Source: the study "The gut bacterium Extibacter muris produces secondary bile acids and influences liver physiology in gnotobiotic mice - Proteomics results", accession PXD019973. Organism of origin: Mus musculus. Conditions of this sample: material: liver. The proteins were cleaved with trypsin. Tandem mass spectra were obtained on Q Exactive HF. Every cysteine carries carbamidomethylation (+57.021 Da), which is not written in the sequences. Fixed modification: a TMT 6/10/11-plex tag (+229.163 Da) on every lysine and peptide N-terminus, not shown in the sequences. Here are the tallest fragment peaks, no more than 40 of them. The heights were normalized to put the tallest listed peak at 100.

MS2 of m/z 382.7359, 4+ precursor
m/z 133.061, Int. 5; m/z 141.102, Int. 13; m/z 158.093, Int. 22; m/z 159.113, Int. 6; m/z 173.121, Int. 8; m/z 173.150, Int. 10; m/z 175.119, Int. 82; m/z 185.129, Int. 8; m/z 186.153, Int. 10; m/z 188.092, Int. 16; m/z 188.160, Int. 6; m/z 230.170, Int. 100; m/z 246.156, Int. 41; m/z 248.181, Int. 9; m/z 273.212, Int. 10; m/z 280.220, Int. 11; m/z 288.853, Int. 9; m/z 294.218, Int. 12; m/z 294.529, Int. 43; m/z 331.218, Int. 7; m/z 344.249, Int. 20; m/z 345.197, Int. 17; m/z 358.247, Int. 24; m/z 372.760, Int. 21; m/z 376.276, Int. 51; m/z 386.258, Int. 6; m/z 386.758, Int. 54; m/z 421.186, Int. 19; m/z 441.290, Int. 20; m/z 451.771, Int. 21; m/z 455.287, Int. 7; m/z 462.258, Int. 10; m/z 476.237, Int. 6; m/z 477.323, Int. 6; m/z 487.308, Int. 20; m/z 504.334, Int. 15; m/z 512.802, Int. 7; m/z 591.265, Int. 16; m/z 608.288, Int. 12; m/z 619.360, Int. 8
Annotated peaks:
y1 +K	376.276
y2 +Q	504.334
y3 +D	619.360
b1^2 +K	294.218
b2^2 +Q	358.247
b3^2 +G	386.758
b4^2 +H	455.287
b5^2 +D	512.802
y2-17	487.308
intact tag	230.170
Top candidate: KQGHDQK [0.99]
Modified residues: only the fixed ones | Molecular formula: C58[13C]12H117N16[15N]3O18 | Monoisotopic mass: 1526.9138 Da | Intensity explained: 38% | Backbone bonds with an ion: 6 of 6 | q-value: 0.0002 | Precursor neutral mass: 1526.914 Da